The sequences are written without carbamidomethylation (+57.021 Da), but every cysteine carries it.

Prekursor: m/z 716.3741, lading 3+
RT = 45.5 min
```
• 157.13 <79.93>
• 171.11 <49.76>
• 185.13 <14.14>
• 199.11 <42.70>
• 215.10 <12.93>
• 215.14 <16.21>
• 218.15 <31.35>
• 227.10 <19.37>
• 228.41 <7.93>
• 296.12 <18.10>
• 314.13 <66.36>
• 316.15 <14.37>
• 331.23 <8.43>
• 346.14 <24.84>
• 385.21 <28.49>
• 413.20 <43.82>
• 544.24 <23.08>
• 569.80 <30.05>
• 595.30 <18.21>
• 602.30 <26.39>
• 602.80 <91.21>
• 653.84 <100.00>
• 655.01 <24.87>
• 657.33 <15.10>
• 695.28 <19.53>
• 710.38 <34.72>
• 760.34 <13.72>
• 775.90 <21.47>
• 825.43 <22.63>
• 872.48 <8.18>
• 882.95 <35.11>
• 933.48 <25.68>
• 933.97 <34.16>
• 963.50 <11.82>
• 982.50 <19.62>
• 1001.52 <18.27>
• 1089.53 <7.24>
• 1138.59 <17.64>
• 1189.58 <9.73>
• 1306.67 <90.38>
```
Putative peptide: AIPTDVMLPAHEEQGNLLAK
Certainty: firm, 99%
Close rivals: none close
Mods: none; Elemental formula: C94H155N25O30S; Calculated mass: 2146.1092 Da; Mass error: -4.1 ppm; Bonds covered: 12 of 19; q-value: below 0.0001; Protein match: Beta-lactamase, type II (CCNA_02223, A0A0H3C8I8); Residues: 227-246; Neutral mass: 2146.100 Da; Order not shown by the fragments: A1-I2, P9-A10, E13-L17, A19-K20
Annotated peaks: {"157.13": "a2", "171.11": "int(PT-CO)", "185.13": "b2", "199.11": "int(PT)", "215.10": "int(DV)", "218.15": "y2", "296.12": "int(PTD-H2O)", "314.13": "int(PTD)", "316.15": "int(TDV)", "331.23": "y3", "346.14": "int(DVM)", "413.20": "int(PTDV)", "544.24": "int(PTDVM)", "569.80": "y10^2", "653.84": "y12^2", "655.01": "y18^3", "657.33": "int(PTDVML)", "710.38": "y13^2", "775.90": "y14^2", "825.43": "y15^2", "872.48": "y8", "882.95": "y16^2", "933.48": "y17^2", "933.97": "y17^2 13C", "1001.52": "y9", "1138.59": "y10", "1306.67": "y12"}

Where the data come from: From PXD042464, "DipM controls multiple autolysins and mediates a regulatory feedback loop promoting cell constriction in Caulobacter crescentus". Sample species: Caulobacter vibrioides. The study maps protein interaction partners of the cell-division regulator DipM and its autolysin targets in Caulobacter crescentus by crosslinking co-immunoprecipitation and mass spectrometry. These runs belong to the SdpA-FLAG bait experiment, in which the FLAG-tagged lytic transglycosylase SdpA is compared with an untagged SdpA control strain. Conditions of this sample: strain: NA1000 derivative; material: cells; extract: anti-FLAG co-immunoprecipitation after formaldehyde crosslinking. Protein cleavage by trypsin. MS2 spectra: HCD, acquired on Q Exactive Plus.